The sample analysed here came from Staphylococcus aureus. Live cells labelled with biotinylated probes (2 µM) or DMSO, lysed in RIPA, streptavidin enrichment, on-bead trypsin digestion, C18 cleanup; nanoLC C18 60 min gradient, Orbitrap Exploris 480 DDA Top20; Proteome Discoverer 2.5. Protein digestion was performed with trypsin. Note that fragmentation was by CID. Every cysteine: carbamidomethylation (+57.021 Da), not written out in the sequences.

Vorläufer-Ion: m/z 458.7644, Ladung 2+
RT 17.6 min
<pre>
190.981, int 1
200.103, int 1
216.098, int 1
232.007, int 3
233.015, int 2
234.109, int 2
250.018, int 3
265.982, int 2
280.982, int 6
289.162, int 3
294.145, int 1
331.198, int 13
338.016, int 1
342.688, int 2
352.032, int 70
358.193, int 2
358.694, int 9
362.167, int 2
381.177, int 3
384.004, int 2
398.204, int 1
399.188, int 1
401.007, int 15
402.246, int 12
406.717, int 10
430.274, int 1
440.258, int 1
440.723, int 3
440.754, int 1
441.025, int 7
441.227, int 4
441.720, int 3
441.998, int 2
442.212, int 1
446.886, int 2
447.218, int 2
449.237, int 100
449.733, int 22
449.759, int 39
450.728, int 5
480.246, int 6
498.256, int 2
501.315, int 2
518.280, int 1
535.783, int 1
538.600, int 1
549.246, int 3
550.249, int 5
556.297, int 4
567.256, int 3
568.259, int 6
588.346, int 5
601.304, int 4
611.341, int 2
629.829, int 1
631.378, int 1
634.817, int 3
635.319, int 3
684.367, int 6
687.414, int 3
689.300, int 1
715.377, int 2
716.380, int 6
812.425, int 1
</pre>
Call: QTVSVLNR 99%
Modified residues: none
Calculated mass: 915.5138 Da
Precursor mass error: +0.5 ppm
Bond coverage: 5 of 7
Assigned peaks: [(449.759, "precursor-H2O^2"), (402.246, "y3"), (588.346, "y5"), (289.162, "y2"), (687.414, "y6"), (501.315, "y4"), (498.256, "b5-NH3"), (611.341, "b6-NH3"), (398.204, "b4-H2O"), (399.188, "b4-NH3")]